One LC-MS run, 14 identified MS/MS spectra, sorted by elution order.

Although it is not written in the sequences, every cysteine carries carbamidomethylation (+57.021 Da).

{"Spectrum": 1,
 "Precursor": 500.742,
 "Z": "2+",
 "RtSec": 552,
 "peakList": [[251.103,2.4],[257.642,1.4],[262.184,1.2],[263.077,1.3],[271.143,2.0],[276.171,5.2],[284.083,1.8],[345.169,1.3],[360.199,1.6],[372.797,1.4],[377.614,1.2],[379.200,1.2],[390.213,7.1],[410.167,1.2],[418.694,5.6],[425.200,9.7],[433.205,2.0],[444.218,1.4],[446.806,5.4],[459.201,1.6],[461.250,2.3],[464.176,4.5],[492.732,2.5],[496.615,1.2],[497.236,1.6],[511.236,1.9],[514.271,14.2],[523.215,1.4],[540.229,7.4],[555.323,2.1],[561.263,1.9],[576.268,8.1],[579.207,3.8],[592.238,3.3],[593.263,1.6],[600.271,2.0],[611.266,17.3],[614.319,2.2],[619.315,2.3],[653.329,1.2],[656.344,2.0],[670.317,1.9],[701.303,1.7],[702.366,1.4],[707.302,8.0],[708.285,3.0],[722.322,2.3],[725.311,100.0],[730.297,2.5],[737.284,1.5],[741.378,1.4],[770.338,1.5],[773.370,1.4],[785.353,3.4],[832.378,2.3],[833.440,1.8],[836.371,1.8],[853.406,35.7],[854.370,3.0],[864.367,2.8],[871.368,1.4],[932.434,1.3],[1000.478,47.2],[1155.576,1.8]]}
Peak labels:
y3 +YDK: 425.200
y4 +D: 540.229
y5 +A: 611.266
y6 +N: 725.311
y7 +K: 853.406
b2 +FK: 276.171
b3 +N: 390.213
b4 +A: 461.250
b5 +D: 576.268
b7 +YD: 854.370
y5-H2O: 593.263
y6-H2O: 707.302
y6-NH3: 708.285
y7-NH3(2+): 418.694
b4-NH3: 444.218
b6-NH3: 722.322
b7-H2O: 836.371
precursor: 1000.478
int(NADY): 464.176
Possible sequences:
* FKNADYDK - 99%

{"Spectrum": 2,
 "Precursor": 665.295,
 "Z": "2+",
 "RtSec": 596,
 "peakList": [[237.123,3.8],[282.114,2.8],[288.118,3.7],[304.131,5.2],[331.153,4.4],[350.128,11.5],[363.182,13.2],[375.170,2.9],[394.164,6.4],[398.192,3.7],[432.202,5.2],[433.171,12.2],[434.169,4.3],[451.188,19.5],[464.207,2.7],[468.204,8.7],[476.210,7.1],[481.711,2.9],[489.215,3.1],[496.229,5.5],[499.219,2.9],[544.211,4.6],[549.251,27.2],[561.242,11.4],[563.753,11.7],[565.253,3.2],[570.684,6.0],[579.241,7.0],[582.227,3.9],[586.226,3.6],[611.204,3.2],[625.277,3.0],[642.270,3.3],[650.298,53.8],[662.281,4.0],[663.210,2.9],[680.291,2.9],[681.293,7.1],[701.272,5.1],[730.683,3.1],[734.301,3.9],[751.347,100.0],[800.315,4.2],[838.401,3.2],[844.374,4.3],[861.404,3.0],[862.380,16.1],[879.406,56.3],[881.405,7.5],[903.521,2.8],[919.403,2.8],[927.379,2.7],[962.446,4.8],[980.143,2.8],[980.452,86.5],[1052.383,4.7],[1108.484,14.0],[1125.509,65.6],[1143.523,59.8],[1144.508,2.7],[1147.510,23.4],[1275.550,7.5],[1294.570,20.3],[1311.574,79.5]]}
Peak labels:
y3 +SEK: 363.182
y5 +GE: 549.251
y6 +T: 650.298
y7 +T: 751.347
y8 +Q: 879.406
y9 +T: 980.452
y10 +Y: 1143.523
b4: 451.188
b5 +Q: 579.241
b6 +T: 680.291
y8-H2O: 861.404
y8-NH3: 862.380
y9-H2O: 962.446
y10-H2O: 1125.509
y10-NH3(2+): 563.753
b4-H2O: 433.171
b6-H2O: 662.281
int(TGE): 288.118
int(EYT): 394.164
Possible sequences:
* GEYTQTTGESEK - 99%

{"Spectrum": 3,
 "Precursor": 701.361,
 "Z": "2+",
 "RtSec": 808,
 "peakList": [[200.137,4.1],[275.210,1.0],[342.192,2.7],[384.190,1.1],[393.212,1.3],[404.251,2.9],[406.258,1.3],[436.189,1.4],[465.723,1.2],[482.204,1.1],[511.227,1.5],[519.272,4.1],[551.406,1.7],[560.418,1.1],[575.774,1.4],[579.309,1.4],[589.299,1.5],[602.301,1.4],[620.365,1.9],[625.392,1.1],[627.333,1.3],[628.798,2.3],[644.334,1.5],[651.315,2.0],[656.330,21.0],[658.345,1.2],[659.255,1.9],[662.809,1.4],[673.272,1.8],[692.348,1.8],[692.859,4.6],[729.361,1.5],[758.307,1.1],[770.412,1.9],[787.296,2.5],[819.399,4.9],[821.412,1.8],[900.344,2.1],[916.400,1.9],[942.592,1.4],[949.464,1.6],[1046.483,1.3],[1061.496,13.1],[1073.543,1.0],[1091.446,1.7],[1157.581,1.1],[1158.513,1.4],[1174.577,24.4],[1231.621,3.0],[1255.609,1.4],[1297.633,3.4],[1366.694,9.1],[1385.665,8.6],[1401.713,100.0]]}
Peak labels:
y2 +KK: 275.210
y3 +E: 404.251
y4 +D: 519.272
y5 +H: 656.330
y6 +Y: 819.399
y8 +NQ: 1061.496
y9 +I: 1174.577
y10(2+) +I: 644.334
b10: 1255.609
y7-NH3(2+): 465.723
y9-NH3: 1157.581
b6-NH3: 729.361
a2: 200.137
precursor-H2O(2+): 692.348
precursor-NH3(2+): 692.859
precursor: 1401.713
Possible sequences:
* NIINQYHDEKK - 99%

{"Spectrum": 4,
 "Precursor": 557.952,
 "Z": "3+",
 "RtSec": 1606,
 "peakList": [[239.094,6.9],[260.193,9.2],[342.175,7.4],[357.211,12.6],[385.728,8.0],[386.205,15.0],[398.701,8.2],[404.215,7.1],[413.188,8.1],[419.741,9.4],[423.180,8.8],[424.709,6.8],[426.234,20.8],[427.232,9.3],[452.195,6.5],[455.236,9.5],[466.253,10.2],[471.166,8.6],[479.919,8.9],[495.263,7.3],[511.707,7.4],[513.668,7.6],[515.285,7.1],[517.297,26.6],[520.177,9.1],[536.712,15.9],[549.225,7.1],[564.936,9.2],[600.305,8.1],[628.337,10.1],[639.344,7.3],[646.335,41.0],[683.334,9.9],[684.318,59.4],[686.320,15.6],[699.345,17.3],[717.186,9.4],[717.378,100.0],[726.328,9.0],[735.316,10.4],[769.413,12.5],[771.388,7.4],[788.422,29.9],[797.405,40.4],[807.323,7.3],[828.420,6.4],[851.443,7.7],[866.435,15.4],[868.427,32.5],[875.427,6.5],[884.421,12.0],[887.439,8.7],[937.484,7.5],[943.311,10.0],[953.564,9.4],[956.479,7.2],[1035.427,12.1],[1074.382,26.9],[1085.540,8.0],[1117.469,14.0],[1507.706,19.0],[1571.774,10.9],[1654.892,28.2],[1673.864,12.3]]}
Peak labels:
y3 +QEK: 404.215
y4 +L: 517.297
y5 +E: 646.335
y6 +A: 717.378
y7 +A: 788.422
b6: 684.318
b7 +L: 797.405
b8 +S: 884.421
y3-H2O: 386.205
y5-H2O: 628.337
y7-NH3: 771.388
y10-H2O: 1085.540
b4-H2O: 423.180
b8-H2O: 866.435
b14-H2O: 1507.706
a7: 769.413
int(IKD): 357.211
Possible sequences:
* [Gln->pyro-Glu]-QSEIKDLSAAELQEK - 99%

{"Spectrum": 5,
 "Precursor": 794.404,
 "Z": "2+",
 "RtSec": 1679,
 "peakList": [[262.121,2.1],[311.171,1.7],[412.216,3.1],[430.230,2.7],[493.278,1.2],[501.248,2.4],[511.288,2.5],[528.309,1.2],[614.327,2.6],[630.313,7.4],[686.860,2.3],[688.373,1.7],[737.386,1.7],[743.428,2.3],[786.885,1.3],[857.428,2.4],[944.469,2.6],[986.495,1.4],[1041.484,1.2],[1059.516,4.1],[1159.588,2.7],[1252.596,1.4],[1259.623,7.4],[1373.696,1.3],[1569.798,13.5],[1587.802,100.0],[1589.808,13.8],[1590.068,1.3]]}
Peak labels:
y3 +YYR: 501.248
y4 +L: 614.327
y7 +SDK: 944.469
y8 +D: 1059.516
y10 +TV: 1259.623
y10(2+): 630.313
y11(2+) +I: 686.860
y12(2+) +T: 737.386
b4: 430.230
y8-H2O: 1041.484
b3-H2O: 311.171
b4-H2O: 412.216
b5-H2O: 511.288
precursor: 1587.802
Possible sequences:
* NTITVDSDKLYYR - 99%

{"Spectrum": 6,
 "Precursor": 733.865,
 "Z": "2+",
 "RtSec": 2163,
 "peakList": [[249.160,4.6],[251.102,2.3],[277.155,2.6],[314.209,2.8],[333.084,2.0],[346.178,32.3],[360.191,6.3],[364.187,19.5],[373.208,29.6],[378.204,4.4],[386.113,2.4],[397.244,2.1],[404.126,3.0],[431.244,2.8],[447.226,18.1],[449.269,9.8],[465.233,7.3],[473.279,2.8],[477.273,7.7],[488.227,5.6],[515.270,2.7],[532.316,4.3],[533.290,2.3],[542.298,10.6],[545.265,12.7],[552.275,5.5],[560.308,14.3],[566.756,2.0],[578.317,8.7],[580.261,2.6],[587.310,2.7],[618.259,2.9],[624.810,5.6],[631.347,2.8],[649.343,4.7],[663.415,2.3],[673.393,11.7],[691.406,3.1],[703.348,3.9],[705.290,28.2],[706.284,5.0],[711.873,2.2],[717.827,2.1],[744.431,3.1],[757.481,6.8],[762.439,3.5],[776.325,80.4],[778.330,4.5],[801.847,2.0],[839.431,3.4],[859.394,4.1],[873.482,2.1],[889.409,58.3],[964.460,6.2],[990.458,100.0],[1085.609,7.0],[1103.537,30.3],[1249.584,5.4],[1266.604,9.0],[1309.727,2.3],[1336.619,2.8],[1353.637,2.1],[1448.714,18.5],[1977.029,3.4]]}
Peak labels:
y3 +PEK: 373.208
y6 +CGD: 705.290
y7 +A: 776.325
y8 +I: 889.409
y9 +T: 990.458
y10 +L: 1103.537
y10(2+): 552.275
y11 +Y: 1266.604
y12 +S: 1353.637
b3 +LSY: 364.187
b4 +L: 477.273
b5 +T: 578.317
b6 +I: 691.406
b7 +A: 762.439
y11-NH3: 1249.584
y12-NH3: 1336.619
b3-H2O: 346.178
b5-H2O: 560.308
b6-H2O: 673.393
b7-H2O: 744.431
int(YL-CO): 249.160
int(SY): 251.102
int(YL): 277.155
int(CGD): 333.084
int(YLT-H2O): 360.191
int(YLT): 378.204
int(ACGD): 404.126
int(SYLT): 465.233
Possible sequences:
* LSYLTIACGDPEK - 99%

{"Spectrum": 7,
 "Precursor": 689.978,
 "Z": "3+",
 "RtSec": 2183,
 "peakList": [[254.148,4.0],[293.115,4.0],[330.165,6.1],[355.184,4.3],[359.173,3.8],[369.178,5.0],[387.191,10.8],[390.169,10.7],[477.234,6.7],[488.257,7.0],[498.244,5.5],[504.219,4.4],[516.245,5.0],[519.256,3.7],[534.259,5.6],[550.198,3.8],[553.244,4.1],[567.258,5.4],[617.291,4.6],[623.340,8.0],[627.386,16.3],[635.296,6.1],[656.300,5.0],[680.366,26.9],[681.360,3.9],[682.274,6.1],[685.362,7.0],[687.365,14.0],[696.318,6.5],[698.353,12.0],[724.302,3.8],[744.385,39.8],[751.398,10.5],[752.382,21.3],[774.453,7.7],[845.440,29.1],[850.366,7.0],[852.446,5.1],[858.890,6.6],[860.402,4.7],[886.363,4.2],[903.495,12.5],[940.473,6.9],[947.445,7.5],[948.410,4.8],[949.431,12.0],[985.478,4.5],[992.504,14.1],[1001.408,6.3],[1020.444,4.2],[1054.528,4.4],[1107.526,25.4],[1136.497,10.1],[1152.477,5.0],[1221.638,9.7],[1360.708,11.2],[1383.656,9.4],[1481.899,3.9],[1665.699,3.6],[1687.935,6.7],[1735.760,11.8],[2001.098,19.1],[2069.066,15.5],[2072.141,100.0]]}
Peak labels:
y5: 623.340
y6 +G: 680.366
y7 +A: 751.398
y8 +T: 852.446
b7: 886.363
y15-H2O(2+): 858.890
Possible sequences:
* GFEPYEYENSTAGYELAK - 90%
Likely also present: GTLDFTGPLNESK (2+), giving y4 477.234, b5 534.259, y6 687.365, y7 744.385, y8 845.440, y9 992.504, y10 1107.526

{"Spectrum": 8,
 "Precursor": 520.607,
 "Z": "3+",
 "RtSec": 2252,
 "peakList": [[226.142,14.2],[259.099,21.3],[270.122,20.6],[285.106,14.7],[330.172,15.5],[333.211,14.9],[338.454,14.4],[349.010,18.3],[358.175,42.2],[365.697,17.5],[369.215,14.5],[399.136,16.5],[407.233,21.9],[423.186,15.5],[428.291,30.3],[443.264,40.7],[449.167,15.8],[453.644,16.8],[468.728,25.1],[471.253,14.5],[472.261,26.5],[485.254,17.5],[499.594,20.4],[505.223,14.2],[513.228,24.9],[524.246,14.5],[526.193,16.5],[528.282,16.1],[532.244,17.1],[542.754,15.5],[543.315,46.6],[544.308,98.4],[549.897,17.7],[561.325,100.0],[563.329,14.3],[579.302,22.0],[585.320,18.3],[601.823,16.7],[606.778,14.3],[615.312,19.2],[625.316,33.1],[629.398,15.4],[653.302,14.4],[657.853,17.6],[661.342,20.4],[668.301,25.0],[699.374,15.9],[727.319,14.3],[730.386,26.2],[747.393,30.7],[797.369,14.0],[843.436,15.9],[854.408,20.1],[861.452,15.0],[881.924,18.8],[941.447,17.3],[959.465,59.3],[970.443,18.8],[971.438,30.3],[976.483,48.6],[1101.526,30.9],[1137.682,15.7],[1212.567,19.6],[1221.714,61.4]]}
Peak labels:
y3 +SVK: 333.211
y5 +DL: 561.325
y6 +W: 747.393
y7 +N: 861.452
y8 +D: 976.483
y10(2+) +IL: 601.823
b3 +SNG: 259.099
b4 +V: 358.175
b5 +I: 471.253
b7 +LD: 699.374
y4-H2O: 428.291
y5-H2O: 543.315
y5-NH3: 544.308
y6-NH3: 730.386
y6-NH3(2+): 365.697
y7-H2O: 843.436
y8-NH3: 959.465
a5: 443.264
Possible sequences:
* SNGVILDNWDLSVK - 99%

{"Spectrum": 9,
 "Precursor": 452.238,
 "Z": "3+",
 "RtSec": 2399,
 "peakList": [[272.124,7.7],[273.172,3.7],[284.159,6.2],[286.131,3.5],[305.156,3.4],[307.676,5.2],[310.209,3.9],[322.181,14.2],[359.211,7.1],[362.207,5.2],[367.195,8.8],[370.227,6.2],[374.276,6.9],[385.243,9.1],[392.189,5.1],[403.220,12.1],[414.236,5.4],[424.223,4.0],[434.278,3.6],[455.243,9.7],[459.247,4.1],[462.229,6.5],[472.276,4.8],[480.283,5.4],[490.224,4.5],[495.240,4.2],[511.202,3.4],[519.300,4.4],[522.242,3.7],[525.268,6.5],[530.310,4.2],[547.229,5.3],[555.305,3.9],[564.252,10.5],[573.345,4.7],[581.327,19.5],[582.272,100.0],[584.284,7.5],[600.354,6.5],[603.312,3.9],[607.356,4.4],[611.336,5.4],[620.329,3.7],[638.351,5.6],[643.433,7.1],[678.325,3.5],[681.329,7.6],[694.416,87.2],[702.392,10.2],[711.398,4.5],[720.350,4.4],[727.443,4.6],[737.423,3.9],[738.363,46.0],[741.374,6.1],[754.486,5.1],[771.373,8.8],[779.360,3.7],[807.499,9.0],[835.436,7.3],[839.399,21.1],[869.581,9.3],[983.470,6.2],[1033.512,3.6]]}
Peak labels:
y2 +FR: 322.181
y4 +EM: 582.272
y5 +V: 681.329
y6 +G: 738.363
y7 +T: 839.399
b4: 403.220
b10: 1033.512
y2-NH3: 305.156
y4-H2O: 564.252
y6-H2O: 720.350
b3-H2O: 284.159
Possible sequences:
* LTSTITGVEMFR - 99%

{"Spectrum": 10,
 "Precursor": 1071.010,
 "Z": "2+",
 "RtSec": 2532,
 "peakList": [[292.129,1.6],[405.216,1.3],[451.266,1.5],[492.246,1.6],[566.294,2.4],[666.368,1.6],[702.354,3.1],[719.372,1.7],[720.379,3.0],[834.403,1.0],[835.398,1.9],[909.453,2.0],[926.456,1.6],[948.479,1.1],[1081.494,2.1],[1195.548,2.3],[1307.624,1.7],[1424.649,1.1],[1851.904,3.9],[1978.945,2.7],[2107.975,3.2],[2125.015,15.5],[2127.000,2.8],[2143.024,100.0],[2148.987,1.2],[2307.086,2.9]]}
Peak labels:
y3 +YLR: 451.266
y4 +D: 566.294
y11: 1307.624
b2 +YQ: 292.129
b3 +I: 405.216
b4 +S: 492.246
b6 +NL: 719.372
b7 +D: 834.403
b6-NH3: 702.354
Possible sequences:
* YQISNLDLNGDDQVDYLR - 90%

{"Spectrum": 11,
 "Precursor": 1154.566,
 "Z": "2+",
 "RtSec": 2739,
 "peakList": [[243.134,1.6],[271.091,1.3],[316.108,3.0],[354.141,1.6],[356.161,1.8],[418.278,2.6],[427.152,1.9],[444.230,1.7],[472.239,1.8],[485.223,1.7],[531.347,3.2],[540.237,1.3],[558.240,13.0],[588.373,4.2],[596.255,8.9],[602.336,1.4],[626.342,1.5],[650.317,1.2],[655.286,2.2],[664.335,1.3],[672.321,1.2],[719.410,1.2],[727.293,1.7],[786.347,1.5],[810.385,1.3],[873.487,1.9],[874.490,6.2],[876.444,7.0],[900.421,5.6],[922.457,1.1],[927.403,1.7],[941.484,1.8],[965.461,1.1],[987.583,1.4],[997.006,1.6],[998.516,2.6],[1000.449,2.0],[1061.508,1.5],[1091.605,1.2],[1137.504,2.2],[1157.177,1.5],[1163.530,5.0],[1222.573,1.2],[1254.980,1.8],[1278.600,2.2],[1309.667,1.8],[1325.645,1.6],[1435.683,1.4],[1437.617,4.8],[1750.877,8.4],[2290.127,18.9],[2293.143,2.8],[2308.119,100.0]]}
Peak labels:
y5: 531.347
y6 +G: 588.373
y7 +M: 719.410
y9 +PG: 873.487
y17: 1750.877
y19(2+) +IE: 997.006
b3 +AED: 316.108
b5 +IE: 558.240
b6 +P: 655.286
b7 +M: 786.347
b9 +IT: 1000.449
b10 +Y: 1163.530
b5-H2O: 540.237
precursor: 2308.119
Possible sequences:
* AEDIEPMITYGTNPGMGIGITK - 90%

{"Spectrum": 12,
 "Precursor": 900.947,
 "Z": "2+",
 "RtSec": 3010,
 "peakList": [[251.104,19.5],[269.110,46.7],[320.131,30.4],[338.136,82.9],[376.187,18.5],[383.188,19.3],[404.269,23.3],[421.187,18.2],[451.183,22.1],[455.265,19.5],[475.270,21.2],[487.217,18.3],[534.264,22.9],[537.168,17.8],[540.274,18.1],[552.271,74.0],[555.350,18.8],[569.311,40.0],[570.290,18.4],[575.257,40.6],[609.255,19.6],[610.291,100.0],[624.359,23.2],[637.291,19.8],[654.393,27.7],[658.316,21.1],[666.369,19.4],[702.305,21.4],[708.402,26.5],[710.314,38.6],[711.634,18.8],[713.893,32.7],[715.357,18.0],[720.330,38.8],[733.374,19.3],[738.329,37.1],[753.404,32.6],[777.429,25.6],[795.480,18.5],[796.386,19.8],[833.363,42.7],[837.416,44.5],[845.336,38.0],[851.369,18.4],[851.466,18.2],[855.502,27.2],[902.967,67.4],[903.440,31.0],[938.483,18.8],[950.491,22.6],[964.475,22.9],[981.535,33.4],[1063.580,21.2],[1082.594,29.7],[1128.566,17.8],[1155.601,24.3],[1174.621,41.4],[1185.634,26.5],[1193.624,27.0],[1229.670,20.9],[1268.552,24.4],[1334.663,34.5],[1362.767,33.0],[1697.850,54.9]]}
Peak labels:
y2 +YS: 269.110
y6: 610.291
y8 +NI: 837.416
y9 +I: 950.491
y10 +I: 1063.580
b3 +SSY: 338.136
b5 +IT: 552.271
b7 +GE: 738.329
y2-H2O: 251.104
b5-H2O: 534.264
b7-H2O: 720.330
b11-NH3: 1174.621
int(ININ): 455.265
Possible sequences:
* SSYITGEIININGGIYS - 90%

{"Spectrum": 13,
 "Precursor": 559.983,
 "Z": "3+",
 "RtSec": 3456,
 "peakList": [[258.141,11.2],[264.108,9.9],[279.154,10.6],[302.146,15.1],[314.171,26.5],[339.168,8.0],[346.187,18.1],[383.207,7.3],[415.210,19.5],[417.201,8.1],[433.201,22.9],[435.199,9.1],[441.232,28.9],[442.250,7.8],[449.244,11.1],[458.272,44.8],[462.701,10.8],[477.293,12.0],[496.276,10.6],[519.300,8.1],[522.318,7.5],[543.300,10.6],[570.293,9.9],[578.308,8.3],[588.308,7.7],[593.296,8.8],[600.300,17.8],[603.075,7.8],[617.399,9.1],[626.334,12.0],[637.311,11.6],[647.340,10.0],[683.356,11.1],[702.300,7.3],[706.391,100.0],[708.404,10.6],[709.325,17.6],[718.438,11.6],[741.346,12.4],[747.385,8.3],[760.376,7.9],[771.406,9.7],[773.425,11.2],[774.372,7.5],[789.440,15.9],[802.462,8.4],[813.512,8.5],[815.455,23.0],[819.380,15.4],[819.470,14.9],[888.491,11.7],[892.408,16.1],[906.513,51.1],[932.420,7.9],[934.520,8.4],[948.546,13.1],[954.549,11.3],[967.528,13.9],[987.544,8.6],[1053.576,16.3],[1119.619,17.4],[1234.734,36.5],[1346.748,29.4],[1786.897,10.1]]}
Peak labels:
y4: 458.272
y6 +FT: 706.391
y7 +I: 819.470
y8 +S: 906.513
y9 +F: 1053.576
y11(2+) +PT: 626.334
b3 +ALE: 314.171
b10: 1119.619
y8-H2O: 888.491
y12-H2O: 1346.748
int(EIPT): 441.232
Possible sequences:
* ALEIPTFSIFTPSVR - 99%

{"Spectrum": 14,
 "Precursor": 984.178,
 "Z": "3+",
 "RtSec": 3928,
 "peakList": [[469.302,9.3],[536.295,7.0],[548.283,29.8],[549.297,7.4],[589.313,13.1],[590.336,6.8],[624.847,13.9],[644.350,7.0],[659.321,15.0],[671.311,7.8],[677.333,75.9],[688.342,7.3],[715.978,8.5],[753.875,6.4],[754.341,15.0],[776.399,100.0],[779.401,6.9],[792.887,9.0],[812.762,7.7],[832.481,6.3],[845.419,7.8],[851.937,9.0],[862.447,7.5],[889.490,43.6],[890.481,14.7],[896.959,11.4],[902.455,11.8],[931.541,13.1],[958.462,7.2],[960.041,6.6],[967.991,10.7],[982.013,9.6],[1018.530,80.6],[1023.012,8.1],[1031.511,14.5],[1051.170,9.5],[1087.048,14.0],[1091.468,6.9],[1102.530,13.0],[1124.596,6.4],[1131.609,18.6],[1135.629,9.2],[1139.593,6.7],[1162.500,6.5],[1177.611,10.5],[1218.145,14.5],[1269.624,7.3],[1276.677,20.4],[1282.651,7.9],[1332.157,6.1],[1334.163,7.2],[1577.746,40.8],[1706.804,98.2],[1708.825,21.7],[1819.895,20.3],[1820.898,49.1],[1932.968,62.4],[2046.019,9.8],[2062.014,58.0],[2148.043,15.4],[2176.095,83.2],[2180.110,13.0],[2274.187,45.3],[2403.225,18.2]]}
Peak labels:
y4: 548.283
y5 +E: 677.333
y6 +V: 776.399
y7 +L: 889.490
y8 +E: 1018.530
y9 +L: 1131.609
b5: 590.336
b7 +NK: 832.481
b8 +V: 931.541
b10 +DM: 1177.611
b10(2+): 589.313
b11 +V: 1276.677
b13(2+) +DD: 753.875
b14 +A: 1577.746
b15 +E: 1706.804
b16 +L: 1819.895
b17 +L: 1932.968
b18 +E: 2062.014
b18(2+): 1031.511
b20 +LV: 2274.187
b21 +E: 2403.225
b23(2+) +ME: 1332.157
y5-H2O: 659.321
b17-NH3(2+): 958.462
b18-NH3(2+): 1023.012
int(LLEL): 469.302
Possible sequences:
* IVVFMNKVDMVDDAELLELVEMEIR - 99%

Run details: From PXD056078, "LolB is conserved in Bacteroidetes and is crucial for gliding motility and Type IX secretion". The analysed material came from Flavobacterium johnsoniae. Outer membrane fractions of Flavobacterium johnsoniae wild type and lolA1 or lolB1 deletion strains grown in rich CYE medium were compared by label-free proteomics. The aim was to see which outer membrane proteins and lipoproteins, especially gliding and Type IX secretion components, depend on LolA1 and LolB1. Digestion enzyme: trypsin. Spectrometer: timsTOF Pro.